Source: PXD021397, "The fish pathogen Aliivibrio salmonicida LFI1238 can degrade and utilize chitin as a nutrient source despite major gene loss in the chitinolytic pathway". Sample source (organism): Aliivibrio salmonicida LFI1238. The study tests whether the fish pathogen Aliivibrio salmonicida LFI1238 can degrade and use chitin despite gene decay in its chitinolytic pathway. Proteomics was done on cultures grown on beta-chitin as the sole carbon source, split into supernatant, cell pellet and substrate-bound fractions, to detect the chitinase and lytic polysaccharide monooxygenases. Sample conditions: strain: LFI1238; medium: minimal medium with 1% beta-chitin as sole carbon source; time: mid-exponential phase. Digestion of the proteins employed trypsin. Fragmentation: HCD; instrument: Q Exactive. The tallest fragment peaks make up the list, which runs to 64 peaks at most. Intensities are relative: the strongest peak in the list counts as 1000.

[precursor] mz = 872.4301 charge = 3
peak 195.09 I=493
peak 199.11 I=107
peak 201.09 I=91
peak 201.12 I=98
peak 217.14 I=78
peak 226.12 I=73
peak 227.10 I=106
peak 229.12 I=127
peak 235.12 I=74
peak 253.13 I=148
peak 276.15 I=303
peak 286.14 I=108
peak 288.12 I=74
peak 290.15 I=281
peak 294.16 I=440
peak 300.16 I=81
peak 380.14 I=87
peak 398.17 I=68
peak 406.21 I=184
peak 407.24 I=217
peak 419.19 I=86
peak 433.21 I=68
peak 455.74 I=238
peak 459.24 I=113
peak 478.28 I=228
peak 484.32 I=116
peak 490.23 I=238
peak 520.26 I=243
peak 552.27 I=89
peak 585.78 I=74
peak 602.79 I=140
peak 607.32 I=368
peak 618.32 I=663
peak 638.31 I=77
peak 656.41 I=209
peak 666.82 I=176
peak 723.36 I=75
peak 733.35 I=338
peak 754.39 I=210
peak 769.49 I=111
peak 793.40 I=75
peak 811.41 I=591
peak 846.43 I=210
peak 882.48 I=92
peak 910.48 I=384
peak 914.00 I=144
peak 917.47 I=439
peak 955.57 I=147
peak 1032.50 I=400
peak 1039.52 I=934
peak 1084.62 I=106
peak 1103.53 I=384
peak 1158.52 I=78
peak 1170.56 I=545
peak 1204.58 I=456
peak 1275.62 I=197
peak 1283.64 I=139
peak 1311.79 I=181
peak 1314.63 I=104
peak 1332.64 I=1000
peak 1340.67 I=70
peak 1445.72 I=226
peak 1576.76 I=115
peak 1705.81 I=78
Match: HGVLAEFGVEMIGATADAIDKAEDR - 99%
Theoretical neutral mass: 2614.2697 Da | Precursor mass error: -0.5 ppm | Share of listed intensity explained: 87% | Bonds covered: 22 of 24 | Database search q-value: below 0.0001 | Taxon: Aliivibrio salmonicida | Stretches of unproven order: H1-G2, D24-R25
Explained peaks: 195.09 (b2), 201.09 (internal AE), 201.12 (internal VE-CO), 229.12 (internal VE), 276.15 (b3-H2O), 286.14 (internal GVE), 288.12 (internal TAD), 290.15 (y2), 294.16 (b3), 300.16 (internal DAI), 406.21 (b8 2+), 407.24 (b4), 419.19 (y3), 433.21 (internal EFGV), 455.74 (b9 2+), 459.24 (y8 2+), 478.28 (b5), 490.23 (y4), 520.26 (b10 2+), 552.27 (y10 2+), 585.78 (b11 2+), 602.79 (y11 2+), 607.32 (b6), 618.32 (y5), 638.31 (y12 2+), 666.82 (y13 2+), 723.36 (y14 2+), 733.35 (y6), 754.39 (b7), 793.40 (b8-H2O), 811.41 (b8), 846.43 (y7), 882.48 (a9), 910.48 (b9), 917.47 (y8), 1032.50 (y9), 1039.52 (b10), 1103.53 (y10), 1170.56 (b11), 1204.58 (y11), 1275.62 (y12), 1283.64 (b12), 1314.63 (y13-H2O), 1332.64 (y13), 1340.67 (b13), 1445.72 (y14), 1576.76 (y15), 1705.81 (y16)